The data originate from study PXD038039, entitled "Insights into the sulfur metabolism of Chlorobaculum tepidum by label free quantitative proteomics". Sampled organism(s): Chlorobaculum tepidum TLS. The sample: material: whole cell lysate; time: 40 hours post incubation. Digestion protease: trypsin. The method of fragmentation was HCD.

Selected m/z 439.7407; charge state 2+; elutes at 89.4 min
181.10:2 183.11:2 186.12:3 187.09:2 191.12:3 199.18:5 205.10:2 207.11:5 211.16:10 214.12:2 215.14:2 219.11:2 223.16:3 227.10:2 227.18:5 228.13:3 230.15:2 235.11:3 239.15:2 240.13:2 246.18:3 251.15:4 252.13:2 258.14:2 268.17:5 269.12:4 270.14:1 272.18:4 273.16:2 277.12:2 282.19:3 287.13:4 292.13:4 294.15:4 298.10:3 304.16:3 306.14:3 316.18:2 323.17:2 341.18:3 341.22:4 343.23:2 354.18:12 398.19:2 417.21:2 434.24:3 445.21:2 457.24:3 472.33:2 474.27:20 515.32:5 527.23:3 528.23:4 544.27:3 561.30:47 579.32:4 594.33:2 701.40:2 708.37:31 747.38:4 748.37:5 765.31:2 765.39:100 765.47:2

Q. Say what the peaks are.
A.
  304.16 y2 +ER
  474.27 y4 +GL
  561.30 y5 +S
  708.37 y6 +F
  765.39 y7 +G
  287.13 y2-17
  457.24 y4-17
  544.27 y5-17
  747.38 y7-18
  748.37 y7-17
  205.10 int. GF
  207.11 int. FS-28
  235.11 int. FS
  240.13 int. SGL-18
  258.14 int. SGL
  292.13 int. GFS

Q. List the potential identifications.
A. IGFSGLER, 0.99

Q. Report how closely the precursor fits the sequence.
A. The theoretical value, m/z 439.7402, yields a relative error of +1.2 ppm.